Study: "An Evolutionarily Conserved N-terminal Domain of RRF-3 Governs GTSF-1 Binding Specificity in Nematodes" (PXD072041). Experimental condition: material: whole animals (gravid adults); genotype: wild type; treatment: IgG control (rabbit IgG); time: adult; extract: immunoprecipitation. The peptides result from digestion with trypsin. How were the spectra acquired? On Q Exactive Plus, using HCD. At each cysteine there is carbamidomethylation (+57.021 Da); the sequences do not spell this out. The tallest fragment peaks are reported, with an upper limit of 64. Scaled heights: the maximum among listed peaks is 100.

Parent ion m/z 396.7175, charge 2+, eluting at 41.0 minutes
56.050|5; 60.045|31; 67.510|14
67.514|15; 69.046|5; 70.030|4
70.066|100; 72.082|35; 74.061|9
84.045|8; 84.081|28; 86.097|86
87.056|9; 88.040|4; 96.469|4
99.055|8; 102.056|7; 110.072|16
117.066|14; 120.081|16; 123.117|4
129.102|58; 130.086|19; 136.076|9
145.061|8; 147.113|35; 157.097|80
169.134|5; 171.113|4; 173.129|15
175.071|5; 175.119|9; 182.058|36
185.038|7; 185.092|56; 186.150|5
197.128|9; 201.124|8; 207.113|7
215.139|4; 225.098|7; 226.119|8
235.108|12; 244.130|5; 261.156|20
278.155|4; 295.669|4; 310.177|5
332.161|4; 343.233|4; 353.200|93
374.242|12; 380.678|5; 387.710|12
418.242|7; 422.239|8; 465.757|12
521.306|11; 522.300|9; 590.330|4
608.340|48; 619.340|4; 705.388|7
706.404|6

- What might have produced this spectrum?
  SPSFLNK
Est. probability: 0.99

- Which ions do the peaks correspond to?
  60.05: a_1
70.07: imm P
84.08: imm K-NH3
86.10: imm L/I
87.06: imm N
120.08: imm F
129.10: y_1-H2O
130.09: y_1-NH3
147.11: y_1
157.10: a_2
185.09: b_2
207.11: internal SF-CO
235.11: internal SF
244.13: a_3
261.16: y_2
295.67: y_5-H2O++
332.16: internal PSF
353.20: y_6++
374.24: y_3
387.71: precursor-H2O++
521.31: y_4
590.33: y_5-H2O
608.34: y_5
705.39: y_6

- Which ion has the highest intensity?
  m/z 70.066 corresponds to imm P, i.e. the immonium ion of proline.

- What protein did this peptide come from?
  Mitochondrial 2-oxoglutarate/malate carrier protein (WBGene00090651, A0A2A6BUV7, Pristionchus pacificus), residues 103 to 109.

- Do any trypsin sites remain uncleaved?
  No.